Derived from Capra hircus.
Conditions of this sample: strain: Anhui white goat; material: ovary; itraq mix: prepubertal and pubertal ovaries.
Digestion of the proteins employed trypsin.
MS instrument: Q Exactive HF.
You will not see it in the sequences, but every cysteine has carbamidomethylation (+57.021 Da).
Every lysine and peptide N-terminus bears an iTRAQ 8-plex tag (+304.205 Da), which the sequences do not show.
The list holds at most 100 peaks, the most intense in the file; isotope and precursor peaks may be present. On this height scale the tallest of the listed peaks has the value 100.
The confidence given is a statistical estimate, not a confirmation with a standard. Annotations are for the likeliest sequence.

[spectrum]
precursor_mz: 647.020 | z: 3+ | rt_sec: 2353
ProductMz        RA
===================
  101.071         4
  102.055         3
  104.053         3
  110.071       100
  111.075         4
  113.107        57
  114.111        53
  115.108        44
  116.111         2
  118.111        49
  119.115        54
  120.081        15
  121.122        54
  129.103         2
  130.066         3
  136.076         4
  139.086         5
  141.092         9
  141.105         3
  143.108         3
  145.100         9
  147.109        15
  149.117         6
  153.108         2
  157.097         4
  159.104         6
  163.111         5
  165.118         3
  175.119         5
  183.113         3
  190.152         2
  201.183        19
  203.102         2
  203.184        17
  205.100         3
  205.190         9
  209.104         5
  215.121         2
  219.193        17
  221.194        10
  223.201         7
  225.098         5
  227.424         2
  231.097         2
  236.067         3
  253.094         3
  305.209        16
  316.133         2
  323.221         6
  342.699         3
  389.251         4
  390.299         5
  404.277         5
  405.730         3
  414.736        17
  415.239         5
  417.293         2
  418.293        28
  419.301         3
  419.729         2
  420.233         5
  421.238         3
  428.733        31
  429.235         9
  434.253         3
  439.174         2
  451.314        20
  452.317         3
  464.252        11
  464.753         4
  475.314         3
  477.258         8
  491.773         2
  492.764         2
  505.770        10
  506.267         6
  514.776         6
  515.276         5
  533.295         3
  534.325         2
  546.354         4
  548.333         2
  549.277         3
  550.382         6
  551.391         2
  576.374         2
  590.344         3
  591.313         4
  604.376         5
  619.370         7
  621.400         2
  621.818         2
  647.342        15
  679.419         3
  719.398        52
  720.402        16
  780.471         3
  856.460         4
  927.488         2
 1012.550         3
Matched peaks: 451.314 y1, 550.382 y2, 679.419 y3, 780.471 y4, 1012.550 y6, 418.293 b1, 604.376 b2, 719.398 b3, 856.460 b4, 428.733 b4++, 927.488 b5, 464.252 b5++, 514.776 b6++, 533.295 y7-H2O++, 419.729 b4-H2O++, 505.770 b6-H2O++, 621.818 b8-H2O++, 390.299 a1, 576.374 a2, 203.102 int TE-CO, 209.104 int HA, 231.097 int TE, 102.055 imm(E), 104.053 imm(M), 110.071 imm(H), 305.209 intact tag, 113.107 reporter ion, 114.111 reporter ion, 115.108 reporter ion, 116.111 reporter ion, 118.111 reporter ion, 119.115 reporter ion, 121.122 reporter ion, 111.075 imm(H) M+1, 419.301 b1 M+1, 429.235 b4++ M+1, 452.317 y1 M+1, 464.753 b5++ M+1, 506.267 b6-H2O++ M+1, 515.276 b6++ M+1, 720.402 b3 M+1
First choice: LWDHATMTEVK
Est. probability: 99%
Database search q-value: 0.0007
Residues the ladder does not order: none